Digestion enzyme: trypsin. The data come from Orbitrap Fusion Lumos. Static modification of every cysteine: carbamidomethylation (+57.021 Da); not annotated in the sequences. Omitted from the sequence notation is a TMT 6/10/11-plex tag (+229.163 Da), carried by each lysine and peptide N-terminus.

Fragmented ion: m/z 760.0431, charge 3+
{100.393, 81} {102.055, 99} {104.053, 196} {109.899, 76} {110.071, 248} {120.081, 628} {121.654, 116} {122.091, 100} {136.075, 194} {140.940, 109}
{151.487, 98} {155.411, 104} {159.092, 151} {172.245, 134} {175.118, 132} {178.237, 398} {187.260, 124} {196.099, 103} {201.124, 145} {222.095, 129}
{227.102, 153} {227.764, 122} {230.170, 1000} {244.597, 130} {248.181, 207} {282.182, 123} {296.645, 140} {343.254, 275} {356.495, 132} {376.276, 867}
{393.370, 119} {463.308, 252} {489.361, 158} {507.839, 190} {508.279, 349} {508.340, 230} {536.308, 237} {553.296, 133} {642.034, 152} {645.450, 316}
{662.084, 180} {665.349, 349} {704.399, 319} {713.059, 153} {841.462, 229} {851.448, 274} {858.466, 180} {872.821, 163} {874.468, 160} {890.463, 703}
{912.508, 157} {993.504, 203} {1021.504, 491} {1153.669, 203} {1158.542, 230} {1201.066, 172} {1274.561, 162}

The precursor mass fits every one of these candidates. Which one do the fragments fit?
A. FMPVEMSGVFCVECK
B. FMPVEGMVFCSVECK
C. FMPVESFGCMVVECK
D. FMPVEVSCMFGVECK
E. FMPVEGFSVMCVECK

Selected: B, FMPVEGMVFCSVECK. The matched b and y ions number 5 for A, 9 for B, 5 for C, 5 for D and 6 for E.

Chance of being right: 99%
Peak identities: immonium E (102.055) | immonium M (104.053) | immonium F (120.081) | whole tag (230.170) | y1 (376.276) | b2 (508.279) | y2 (536.308) | y3 (665.349) | b4 (704.399) | y5 (851.448) | b6 (890.463) | a7 (993.504) | b7 (1021.504) | y7 (1158.542)